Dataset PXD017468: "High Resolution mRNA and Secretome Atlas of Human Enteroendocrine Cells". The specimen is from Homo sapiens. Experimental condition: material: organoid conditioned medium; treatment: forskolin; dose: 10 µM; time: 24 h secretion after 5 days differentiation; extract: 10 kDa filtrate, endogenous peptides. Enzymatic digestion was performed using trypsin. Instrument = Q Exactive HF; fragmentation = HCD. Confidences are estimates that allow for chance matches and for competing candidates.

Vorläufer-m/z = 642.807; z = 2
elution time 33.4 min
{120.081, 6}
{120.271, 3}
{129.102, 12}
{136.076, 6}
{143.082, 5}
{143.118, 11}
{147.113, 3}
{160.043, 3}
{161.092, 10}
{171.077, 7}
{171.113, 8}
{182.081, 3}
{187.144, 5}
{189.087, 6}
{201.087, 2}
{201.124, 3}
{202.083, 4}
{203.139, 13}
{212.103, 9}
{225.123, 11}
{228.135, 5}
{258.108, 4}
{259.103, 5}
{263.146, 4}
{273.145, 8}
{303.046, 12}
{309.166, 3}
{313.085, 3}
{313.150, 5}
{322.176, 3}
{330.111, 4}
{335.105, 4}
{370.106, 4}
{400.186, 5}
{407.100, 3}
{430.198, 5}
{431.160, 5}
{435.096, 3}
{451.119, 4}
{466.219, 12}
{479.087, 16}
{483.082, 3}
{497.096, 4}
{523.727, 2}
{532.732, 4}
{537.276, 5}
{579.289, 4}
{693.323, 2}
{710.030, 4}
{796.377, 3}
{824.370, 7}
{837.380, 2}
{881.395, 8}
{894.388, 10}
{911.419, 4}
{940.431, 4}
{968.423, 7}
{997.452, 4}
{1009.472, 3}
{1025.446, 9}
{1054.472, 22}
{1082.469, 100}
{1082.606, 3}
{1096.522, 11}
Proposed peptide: STSFRGGMGSGGLA 99%
Mods: none
Formula: C52H85N17O19S
Monoisotopic mass: 1283.5928 Da
Intensity explained: 55%
Cleavages seen: 7 of 13
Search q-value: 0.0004
Source protein: Keratin, type I cytoskeletal 18 (KRT18, P05783)
Position in protein: 51-64
Taxon: Homo sapiens
Measured neutral mass: 1283.599 Da
Residues the ladder does not order: S1-T2, S3-R5, G6-M8, L13-A14
Annotation: 203.139 -> y2 +LA | 1096.522 -> y12 | 189.087 -> b2 +ST | 579.289 -> b5 +SFR | 824.370 -> b8 +GGM | 881.395 -> b9 +G | 968.423 -> b10 +S | 1025.446 -> b11 +G | 1082.469 -> b12 +G | 171.077 -> b2-H2O | 258.108 -> b3-H2O | 532.732 -> b12-H2O 2+ | 161.092 -> a2 | 796.377 -> a8 | 940.431 -> a10 | 997.452 -> a11 | 1054.472 -> a12 | 143.118 -> internal GL-CO | 171.113 -> internal GL | 202.083 -> internal GSG | 228.135 -> internal GGL | 259.103 -> internal GSGG | 120.081 -> immonium F